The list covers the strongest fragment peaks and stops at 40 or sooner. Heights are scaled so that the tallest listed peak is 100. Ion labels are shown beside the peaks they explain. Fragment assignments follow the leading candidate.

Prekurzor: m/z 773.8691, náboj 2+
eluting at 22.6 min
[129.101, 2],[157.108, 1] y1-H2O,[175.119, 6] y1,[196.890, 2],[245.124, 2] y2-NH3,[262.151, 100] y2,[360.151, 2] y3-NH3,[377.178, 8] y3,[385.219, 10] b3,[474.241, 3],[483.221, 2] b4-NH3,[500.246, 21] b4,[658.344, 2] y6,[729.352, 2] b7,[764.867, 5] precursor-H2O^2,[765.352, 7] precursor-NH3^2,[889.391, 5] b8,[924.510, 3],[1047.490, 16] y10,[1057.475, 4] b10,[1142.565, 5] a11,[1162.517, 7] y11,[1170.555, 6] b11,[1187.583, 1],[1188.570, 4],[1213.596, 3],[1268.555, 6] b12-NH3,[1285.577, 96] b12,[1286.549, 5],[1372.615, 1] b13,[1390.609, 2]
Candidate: RLDDASAC(+57.02)PALN(+0.98)SR
Probability: 99%
PTMs: carbamidomethylation on C8 and deamidation on N12; Precursor mass error: +2.0 ppm; Bond coverage: 8 of 13; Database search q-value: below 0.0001; Protein match: Uncharacterized protein (SMACR_03617, A0A8S8ZZ68); Location: 65-78; Organism: Sordaria macrospora; Precursor neutral mass: 1545.724 Da

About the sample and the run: The sample comes from Sordaria macrospora. Protease used: trypsin.